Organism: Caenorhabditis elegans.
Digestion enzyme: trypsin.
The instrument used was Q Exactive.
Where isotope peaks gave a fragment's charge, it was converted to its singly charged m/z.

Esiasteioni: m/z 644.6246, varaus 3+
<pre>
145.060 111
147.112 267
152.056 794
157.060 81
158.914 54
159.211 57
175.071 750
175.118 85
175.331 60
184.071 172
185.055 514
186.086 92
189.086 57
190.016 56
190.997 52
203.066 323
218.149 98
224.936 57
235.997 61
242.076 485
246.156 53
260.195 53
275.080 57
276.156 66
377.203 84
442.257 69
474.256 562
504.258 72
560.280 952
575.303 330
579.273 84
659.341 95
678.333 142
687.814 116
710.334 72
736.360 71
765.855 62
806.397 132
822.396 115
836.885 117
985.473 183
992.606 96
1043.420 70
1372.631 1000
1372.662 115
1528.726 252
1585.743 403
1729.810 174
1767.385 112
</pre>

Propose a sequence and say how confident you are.
DSGSGGVC[Carbamidomethyl]NLC[Carbamidomethyl]HITPTEK
Conf.: 99%

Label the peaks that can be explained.
y1 at 147.112 | y2 at 276.156 | y3 at 377.203 | y4 at 474.256 | y5 at 575.303 | y8 at 985.473 | y11 at 1372.631 | y12²⁺ at 736.360 | y13 at 1528.726 | y14 at 1585.743 | y15²⁺ at 836.885 | y16 at 1729.810 | b2 at 203.066 | b2-H2O at 185.055 | b3-H2O at 242.076 | a2 at 175.071 | internal SG at 145.060 | internal C[Carbamidomethyl]N at 275.080

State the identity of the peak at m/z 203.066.
Assignment for m/z 203.066: b2, i.e. the first 2 residues (DS), charge 1+.